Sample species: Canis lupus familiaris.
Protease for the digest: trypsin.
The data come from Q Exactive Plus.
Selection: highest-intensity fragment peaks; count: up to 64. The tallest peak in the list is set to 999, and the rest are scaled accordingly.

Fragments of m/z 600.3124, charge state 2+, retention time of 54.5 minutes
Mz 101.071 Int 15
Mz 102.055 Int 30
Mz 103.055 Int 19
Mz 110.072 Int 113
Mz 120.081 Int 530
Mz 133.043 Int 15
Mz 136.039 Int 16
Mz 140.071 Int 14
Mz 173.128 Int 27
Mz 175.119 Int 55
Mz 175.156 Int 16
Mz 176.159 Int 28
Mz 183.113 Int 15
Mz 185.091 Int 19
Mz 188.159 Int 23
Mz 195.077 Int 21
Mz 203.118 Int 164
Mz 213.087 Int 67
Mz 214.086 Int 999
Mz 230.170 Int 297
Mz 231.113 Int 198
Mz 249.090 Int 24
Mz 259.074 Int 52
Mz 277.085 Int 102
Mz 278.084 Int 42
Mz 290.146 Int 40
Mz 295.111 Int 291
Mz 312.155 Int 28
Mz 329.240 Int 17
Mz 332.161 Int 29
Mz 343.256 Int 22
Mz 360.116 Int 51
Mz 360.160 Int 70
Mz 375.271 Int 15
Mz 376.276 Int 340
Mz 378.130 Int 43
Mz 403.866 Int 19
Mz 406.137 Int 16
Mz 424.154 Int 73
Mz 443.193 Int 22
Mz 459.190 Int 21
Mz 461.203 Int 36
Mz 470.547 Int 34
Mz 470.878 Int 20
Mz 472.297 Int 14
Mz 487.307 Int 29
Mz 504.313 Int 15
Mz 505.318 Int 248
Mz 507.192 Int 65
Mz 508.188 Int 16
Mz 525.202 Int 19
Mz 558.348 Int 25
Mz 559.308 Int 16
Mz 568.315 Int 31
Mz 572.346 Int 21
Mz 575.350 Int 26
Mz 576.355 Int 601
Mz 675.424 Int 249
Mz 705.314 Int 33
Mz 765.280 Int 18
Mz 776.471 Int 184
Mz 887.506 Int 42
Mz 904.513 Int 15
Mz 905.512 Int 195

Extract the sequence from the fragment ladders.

Precursor m/z 600.3124, charge 2+, neutral mass 1198.610 Da.

y ladder, starting at 19.018 for water plus a proton, read from the C-terminus:
y1 376.276: +357.258 = K(+229.16)
y2 505.318: +129.042 = E
y3 576.355: +71.037 = A
y4 675.424: +99.069 = V
y5 776.471: +101.047 = T
y6 905.512: +129.041 = E
Remainder from the last y ion to MH+: 294.11 = tentatively F + M(+15.99), or M + Y, order unknown

Start at 1.007 (a proton) and follow the b series from the N-terminus:
b2 295.111: +294.104 = tentatively F + M(+15.99), or M + Y, order unknown
b3 424.154: +129.043 = E
b4 525.202: +101.048 = T

From these steps alone: <294.104>ETVAEK(+229.16).

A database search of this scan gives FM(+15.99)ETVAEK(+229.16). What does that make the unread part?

294.104 = FM(+15.99) (calculated 294.104)
Total: 1198.611 Da calculated, 1198.610 Da from the precursor.

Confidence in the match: almost certain
Fragment assignments: 102.055 [E immonium], 120.081 [F immonium], 230.170 [cleaved tag], 231.113 [b2-CH4SO+], 249.090 [int. M(+15.99)E-CO], 259.074 [int. M(+15.99)E-H2O], 277.085 [int. M(+15.99)E], 295.111 [b2+], 376.276 [y1+], 378.130 [int. M(+15.99)ET], 424.154 [b3+], 461.203 [b4-CH4SO+], 487.307 [y2-H2O+], 505.318 [y2+], 507.192 [b4-H2O+], 525.202 [b4+], 558.348 [y3-H2O+], 568.315 [p-CH4SO++], 576.355 [y3+], 675.424 [y4+], 776.471 [y5+], 887.506 [y6-H2O+], 905.512 [y6+]